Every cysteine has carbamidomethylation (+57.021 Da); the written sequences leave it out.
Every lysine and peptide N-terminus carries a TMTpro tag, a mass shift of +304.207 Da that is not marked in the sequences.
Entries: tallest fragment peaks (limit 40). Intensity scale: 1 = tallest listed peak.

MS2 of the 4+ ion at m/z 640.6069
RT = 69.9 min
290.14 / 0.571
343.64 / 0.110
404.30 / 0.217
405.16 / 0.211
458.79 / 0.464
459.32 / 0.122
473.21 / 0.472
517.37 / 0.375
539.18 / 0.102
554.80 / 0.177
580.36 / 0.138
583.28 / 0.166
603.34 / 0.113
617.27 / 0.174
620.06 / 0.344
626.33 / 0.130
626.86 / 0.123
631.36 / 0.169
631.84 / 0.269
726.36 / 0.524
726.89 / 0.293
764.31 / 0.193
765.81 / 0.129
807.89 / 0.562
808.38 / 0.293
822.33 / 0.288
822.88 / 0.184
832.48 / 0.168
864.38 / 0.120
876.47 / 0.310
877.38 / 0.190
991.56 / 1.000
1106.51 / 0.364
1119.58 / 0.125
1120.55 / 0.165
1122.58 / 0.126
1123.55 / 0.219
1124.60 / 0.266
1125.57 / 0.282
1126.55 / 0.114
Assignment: AQVTQLYGSDYLPDKPR 90%
Mods: only the fixed ones
Theoretical neutral mass: 2558.3990 Da
Precursor mass error: -0.2 ppm
Cleavages seen: 8 of 16
Observed mass: 2558.398 Da
Stretches of unproven order: A1-V3, T4-Q5, D10-Y11, P13-R17
Assigned peaks:
290.14 / 0.571 unknown
343.64 / 0.110 unknown
404.30 / 0.217 unknown
405.16 / 0.211 unknown
458.79 / 0.464 y5++
459.32 / 0.122 unknown
473.21 / 0.472 unknown
517.37 / 0.375 unknown
539.18 / 0.102 y11+++
554.80 / 0.177 unknown
580.36 / 0.138 unknown
583.28 / 0.166 b8++
603.34 / 0.113 b3
617.27 / 0.174 unknown
620.06 / 0.344 unknown
626.33 / 0.130 unknown
626.86 / 0.123 b9++
631.36 / 0.169 unknown
631.84 / 0.269 unknown
726.36 / 0.524 y10++
726.89 / 0.293 unknown
764.31 / 0.193 unknown
765.81 / 0.129 b11++
807.89 / 0.562 y11++
808.38 / 0.293 unknown
822.33 / 0.288 b12++
822.88 / 0.184 unknown
832.48 / 0.168 b5
864.38 / 0.120 y12++
876.47 / 0.310 unknown
877.38 / 0.190 unknown
991.56 / 1.000 unknown
1106.51 / 0.364 unknown
1119.58 / 0.125 unknown
1120.55 / 0.165 unknown
1122.58 / 0.126 unknown
1123.55 / 0.219 unknown
1124.60 / 0.266 unknown
1125.57 / 0.282 unknown
1126.55 / 0.114 unknown

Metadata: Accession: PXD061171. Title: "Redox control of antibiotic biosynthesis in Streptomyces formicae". Species of origin: Streptomyces formicae. Recorded for this sample: material: whole-cell biomass; medium: SFM agar; time: 5 days growth. Peptides were produced with trypsin as the protease. Fragmentation was carried out by CID, with Orbitrap Eclipse as the instrument. The fragment scans are low resolution (about ±0.5 m/z).